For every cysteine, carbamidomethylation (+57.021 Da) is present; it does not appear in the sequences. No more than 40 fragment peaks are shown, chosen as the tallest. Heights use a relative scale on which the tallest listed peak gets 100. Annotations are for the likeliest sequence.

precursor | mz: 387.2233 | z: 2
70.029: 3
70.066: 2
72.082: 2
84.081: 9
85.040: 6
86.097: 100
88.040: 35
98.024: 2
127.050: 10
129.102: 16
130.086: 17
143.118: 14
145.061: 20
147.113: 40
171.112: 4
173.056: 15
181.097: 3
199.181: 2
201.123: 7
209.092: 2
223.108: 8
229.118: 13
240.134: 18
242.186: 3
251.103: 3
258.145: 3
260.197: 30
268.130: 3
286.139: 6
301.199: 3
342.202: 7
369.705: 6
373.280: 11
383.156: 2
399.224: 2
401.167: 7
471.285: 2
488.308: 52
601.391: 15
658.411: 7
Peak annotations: y1 +K 147.113; y2 +L 260.197; y3 +I 373.280; y4 +D 488.308; y5 +L 601.391; y5^2+ 301.199; y6 +G 658.411; b2 +DG 173.056; b3 +L 286.139; b4 +D 401.167; y1-H2O 129.102; y1-NH3 130.086; y2-H2O 242.186; y4-NH3 471.285; b3-H2O 268.130; b4-H2O 383.156; a1 88.040; a2 145.061; a3 258.145; int GL-CO 143.118; int GL 171.112; int LD-CO 201.123; int LD 229.118; int LDI 342.202; int GLDI 399.224; K-NH3 immonium 84.081; L/I immonium 86.097
Putative IDs:
1. DGLDILK | 60%
2. DGIDILK | 35%

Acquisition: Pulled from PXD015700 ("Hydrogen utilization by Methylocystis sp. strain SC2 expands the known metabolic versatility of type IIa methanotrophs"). Sample source (organism): Methylocystis hydrogenophila. Recorded for this sample: strain: SC2; material: cells. Proteolysis was carried out with trypsin. The spectra were recorded on Q Exactive.